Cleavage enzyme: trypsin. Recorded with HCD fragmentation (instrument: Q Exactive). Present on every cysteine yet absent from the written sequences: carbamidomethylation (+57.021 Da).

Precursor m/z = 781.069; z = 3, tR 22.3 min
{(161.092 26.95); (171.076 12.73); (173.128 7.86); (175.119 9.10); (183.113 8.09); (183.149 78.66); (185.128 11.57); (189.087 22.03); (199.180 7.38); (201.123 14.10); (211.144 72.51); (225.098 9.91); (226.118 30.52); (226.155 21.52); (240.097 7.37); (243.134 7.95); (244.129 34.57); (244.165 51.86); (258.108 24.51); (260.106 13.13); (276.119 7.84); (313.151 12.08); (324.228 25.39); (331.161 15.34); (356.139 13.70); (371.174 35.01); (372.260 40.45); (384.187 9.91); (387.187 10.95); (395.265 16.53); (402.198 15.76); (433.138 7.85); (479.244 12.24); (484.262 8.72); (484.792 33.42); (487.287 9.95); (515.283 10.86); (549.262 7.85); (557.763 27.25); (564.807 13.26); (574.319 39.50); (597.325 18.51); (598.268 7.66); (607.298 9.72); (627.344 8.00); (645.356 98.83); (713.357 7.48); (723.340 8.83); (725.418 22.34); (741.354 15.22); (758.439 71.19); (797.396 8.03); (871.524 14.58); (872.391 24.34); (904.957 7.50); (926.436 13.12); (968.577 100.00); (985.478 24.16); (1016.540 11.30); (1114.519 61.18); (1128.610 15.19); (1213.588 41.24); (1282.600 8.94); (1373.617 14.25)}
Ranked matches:
  TSSLQSHMLEVCPLIASDKPK	0.99
Molecular formula: C100H169N27O33S2
Monoisotopic mass: 2340.1818 Da
Share of listed intensity explained: 88%
Bond coverage: 15 of 20
Peak annotations:
a2	161.092
b2-H2O	171.076
SL-CO internal	173.128
SL-H2O internal	183.113
PL-CO internal	183.149
IA internal	185.128
b2	189.087
SL internal	201.123
PL internal	211.144
SH internal	225.098
y2-H2O	226.155
LE internal	243.134
DK internal	244.129
y2	244.165
b3-H2O	258.108
VC internal	260.106
b3	276.119
SDK-H2O internal	313.151
PLI internal	324.228
SDK internal	331.161
SHM internal	356.139
CPL internal	371.174
y3	372.260
IASD internal	387.187
PLIA internal	395.265
ASDK internal	402.198
CPLI internal	484.262
y9++	484.792
y4	487.287
b10++	557.763
y10++	564.807
y5	574.319
PLIASD internal	597.325
b11++	607.298
y6-H2O	627.344
y6	645.356
a7	713.357
b7-H2O	723.340
b7	741.354
y7	758.439
y8	871.524
b8	872.391
y9	968.577
b9	985.478
b10	1114.519
y10	1128.610
b11	1213.588
b12	1373.617